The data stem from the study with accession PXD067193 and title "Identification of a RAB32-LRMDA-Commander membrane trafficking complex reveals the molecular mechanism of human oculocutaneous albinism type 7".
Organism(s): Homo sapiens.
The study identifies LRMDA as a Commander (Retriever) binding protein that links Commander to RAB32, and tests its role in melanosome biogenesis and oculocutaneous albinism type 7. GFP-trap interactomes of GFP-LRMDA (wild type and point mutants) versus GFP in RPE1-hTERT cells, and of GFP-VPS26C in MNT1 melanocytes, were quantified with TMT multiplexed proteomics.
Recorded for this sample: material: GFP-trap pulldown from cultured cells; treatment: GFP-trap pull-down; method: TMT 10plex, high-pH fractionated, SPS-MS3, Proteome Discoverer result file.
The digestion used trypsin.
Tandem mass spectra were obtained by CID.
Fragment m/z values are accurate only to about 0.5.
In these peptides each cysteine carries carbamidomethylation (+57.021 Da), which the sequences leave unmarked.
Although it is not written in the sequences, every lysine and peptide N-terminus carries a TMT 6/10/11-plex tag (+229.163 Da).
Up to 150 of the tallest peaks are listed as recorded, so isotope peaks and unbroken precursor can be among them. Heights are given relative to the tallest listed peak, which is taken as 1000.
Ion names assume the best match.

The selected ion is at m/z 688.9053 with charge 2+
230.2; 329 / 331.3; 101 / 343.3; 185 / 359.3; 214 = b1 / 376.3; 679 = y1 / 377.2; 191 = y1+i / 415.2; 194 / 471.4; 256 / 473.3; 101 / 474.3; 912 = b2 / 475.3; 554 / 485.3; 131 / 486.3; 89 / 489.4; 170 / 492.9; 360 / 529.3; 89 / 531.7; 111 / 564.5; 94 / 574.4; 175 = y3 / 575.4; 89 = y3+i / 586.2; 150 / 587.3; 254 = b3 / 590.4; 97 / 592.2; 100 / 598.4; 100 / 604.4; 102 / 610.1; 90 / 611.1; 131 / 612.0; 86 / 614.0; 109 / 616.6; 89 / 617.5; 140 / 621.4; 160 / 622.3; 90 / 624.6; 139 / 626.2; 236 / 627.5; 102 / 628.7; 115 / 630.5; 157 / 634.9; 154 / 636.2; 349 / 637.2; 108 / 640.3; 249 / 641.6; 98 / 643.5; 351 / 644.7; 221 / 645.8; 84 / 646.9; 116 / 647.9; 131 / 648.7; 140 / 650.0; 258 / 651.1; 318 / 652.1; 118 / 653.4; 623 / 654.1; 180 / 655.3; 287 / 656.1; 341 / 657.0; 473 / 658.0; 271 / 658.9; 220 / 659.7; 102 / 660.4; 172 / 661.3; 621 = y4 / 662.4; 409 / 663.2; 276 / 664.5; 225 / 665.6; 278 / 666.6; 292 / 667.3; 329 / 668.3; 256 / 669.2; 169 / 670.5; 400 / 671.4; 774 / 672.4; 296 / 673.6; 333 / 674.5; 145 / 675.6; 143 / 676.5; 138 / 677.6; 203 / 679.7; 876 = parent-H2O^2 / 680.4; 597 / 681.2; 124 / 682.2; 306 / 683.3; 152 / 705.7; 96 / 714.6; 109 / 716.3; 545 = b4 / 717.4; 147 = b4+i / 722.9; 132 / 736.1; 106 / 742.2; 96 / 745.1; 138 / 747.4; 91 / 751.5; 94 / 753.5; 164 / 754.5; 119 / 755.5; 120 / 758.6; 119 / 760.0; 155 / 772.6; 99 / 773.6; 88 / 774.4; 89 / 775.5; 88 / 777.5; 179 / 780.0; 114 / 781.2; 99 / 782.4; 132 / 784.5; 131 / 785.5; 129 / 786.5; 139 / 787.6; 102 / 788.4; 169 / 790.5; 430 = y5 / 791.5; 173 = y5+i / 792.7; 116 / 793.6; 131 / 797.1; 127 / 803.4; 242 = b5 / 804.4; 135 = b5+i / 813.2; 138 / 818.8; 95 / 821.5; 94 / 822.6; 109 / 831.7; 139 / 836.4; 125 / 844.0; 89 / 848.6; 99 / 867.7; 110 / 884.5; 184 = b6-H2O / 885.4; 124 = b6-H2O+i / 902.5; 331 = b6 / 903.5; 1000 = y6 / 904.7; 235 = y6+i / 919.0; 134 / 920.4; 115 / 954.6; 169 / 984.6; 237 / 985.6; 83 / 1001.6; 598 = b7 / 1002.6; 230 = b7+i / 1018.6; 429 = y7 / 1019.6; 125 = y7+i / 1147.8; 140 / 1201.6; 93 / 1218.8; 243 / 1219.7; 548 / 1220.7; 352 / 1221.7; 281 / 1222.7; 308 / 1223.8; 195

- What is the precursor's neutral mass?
  In daltons, 1375.796, from (m/z − 1.00728) × 2.

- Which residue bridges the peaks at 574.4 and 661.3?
  The gap equals 86.9 and corresponds to serine (S), which has a residue mass of 87.0.

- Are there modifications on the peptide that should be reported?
  No reportable modification.

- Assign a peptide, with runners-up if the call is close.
  EDLESVVK (confidence 99%)

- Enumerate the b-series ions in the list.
  b1, b2, b3, b4, b5, b6 and b7.

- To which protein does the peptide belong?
  Rab proteins geranylgeranyltransferase component A 2 (CHML, P26374), residues 520 to 527.

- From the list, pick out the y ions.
  y1, y3, y4, y5, y6 and y7.

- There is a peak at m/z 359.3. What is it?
  The m/z 359.3 peak is b1, meaning the first residue (E), charge 1+.